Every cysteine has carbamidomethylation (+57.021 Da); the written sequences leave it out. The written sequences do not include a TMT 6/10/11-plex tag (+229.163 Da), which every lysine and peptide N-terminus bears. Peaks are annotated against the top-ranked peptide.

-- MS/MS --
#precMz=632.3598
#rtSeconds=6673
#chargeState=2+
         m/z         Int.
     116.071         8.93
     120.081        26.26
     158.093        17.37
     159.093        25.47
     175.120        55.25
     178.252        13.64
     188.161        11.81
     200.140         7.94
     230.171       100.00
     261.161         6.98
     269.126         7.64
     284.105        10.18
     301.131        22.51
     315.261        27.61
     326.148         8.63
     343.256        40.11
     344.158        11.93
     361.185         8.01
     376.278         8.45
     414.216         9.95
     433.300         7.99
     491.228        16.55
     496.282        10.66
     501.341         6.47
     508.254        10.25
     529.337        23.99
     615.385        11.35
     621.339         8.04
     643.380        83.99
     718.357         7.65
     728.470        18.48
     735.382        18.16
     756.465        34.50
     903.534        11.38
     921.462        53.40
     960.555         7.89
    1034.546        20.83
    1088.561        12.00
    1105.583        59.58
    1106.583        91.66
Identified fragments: 175.120 y1 | 361.185 y3 | 508.254 y4 | 621.339 y5 | 735.382 y6 | 921.462 y7 | 343.256 b1 | 529.337 b2 | 643.380 b3 | 756.465 b4 | 903.534 b5 | 960.555 b6 | 158.093 y1-NH3 | 344.158 y3-NH3 | 491.228 y4-NH3 | 718.357 y6-NH3 | 315.261 a1 | 501.341 a2 | 615.385 a3 | 728.470 a4 | 261.161 internal IF | 301.131 internal WN | 414.216 internal WNI | 120.081 F immonium | 159.093 W immonium | 230.171 intact tag
Candidate: LWNIFGER
Estimated confidence: firm, 99%
Mods: only the fixed ones | Elemental formula: C57[13C]4H91N14[15N]O14 | Calculated monoisotopic mass: 1262.6974 Da | Mass error: +6.0 ppm | Matched intensity: 70% | Backbone bonds with an ion: 7 of 7 | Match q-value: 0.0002 | Measured neutral mass: 1262.705 Da

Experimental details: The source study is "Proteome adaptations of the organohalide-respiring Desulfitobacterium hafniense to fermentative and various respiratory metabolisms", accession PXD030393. Species sampled: Desulfitobacterium hafniense DCB-2. Recorded for this sample: strain: DCB-2; material: cells; extract: OFF-Gel peptide fraction; fraction: 07. The proteins were cleaved with trypsin. Instrument = Orbitrap Fusion Lumos; fragmentation = HCD.